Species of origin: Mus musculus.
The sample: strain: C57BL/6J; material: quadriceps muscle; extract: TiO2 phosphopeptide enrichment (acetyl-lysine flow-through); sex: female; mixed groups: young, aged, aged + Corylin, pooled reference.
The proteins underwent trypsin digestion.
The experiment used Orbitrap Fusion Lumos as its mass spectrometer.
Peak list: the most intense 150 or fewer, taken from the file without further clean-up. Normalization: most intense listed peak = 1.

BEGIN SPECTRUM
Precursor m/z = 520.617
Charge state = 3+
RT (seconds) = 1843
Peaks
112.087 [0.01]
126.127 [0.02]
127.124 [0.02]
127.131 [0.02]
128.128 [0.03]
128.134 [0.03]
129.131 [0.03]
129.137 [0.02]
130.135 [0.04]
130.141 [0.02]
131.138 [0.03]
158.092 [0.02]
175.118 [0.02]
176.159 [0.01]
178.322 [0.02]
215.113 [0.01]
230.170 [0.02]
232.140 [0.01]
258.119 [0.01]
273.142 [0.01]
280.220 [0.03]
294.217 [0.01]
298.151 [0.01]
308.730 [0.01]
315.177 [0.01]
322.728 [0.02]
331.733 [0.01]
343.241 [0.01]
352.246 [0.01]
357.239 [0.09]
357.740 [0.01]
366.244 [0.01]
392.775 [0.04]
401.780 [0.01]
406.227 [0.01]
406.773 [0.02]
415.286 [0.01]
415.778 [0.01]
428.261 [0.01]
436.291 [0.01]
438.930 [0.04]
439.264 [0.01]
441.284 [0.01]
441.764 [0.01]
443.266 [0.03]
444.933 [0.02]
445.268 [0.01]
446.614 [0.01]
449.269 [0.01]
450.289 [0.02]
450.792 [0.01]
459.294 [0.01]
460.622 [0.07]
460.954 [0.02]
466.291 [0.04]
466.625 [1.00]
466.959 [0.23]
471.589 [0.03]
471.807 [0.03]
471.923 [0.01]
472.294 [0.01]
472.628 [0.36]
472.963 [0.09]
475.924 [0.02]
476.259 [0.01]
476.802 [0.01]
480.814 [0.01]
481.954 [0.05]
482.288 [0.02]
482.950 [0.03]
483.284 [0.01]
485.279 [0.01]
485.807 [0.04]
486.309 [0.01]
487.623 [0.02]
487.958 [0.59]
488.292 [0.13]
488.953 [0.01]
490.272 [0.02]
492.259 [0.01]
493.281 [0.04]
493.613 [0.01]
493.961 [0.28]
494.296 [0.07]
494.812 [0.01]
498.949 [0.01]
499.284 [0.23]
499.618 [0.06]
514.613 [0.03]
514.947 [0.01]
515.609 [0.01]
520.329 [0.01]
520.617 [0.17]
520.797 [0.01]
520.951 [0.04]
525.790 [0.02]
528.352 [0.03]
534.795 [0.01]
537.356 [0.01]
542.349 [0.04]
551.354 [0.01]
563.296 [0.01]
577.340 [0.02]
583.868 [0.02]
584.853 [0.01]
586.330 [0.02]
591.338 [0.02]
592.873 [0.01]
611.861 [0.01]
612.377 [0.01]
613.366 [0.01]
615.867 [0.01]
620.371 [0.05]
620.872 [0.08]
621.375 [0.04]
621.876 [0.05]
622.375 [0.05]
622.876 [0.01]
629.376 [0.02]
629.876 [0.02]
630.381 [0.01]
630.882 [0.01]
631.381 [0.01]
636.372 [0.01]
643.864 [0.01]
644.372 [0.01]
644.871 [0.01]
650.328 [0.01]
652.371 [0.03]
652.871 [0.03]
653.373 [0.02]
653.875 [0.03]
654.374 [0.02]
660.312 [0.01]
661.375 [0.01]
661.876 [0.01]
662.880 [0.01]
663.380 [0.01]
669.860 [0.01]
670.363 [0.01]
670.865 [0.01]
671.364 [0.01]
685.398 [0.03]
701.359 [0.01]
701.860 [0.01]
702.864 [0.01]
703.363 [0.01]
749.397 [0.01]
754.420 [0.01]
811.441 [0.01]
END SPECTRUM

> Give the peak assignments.
y1 = 175.118, y2 = 232.140, y4 = 492.259, y5 = 563.296, y6 = 650.328, y7 = 749.397, b1^2+ = 294.217, b2^2+ = 322.728, b3 = 811.441, b3^2+ = 406.227, b6^2+ = 534.795, b7^2+ = 591.338, y1-NH3 = 158.092, y2-NH3 = 215.113, y3-CH4SO = 315.177, y4-CH4SO = 428.261, y6-CH4SO = 586.330, y7-CH4SO = 685.398, b3-H3PO4^2+ = 357.239, b4-H3PO4^2+ = 406.773, b5-H3PO4^2+ = 450.289, b5-H2O^2+ = 490.272, b6-H3PO4^2+ = 485.807, b6-H2O^2+ = 525.790, b7-H3PO4^2+ = 542.349, b8-H3PO4^2+ = 615.867, precursor-H3PO4^3+ = 487.958, precursor-CH4SO^3+ = 499.284, precursor-H2O^3+ = 514.613, precursor^3+ = 520.617, R-NH3 immonium = 112.087, tag ion = 230.170, reporter ion = 126.127, reporter ion = 127.124, reporter ion = 127.131, reporter ion = 128.128, reporter ion = 128.134, reporter ion = 129.131, reporter ion = 129.137, reporter ion = 130.135, reporter ion = 130.141, reporter ion = 131.138, b3-H3PO4^2+ M+1 = 357.740, b5-H3PO4^2+ M+1 = 450.792, b6-H3PO4^2+ M+1 = 486.309, precursor-H3PO4^3+ M+1 = 488.292, precursor-CH4SO^3+ M+1 = 499.618, precursor-H2O^3+ M+1 = 514.947, precursor^3+ M+1 = 520.951

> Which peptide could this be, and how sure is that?
(tmt)-K(tmt)GS(ph)VSALM(ox)GR
Probability: 99%

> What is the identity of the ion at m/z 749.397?
That peak, m/z 749.397, is y7: the last 7 residues (VSALMGR), charge 1+.

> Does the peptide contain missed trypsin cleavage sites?
1, namely after K1.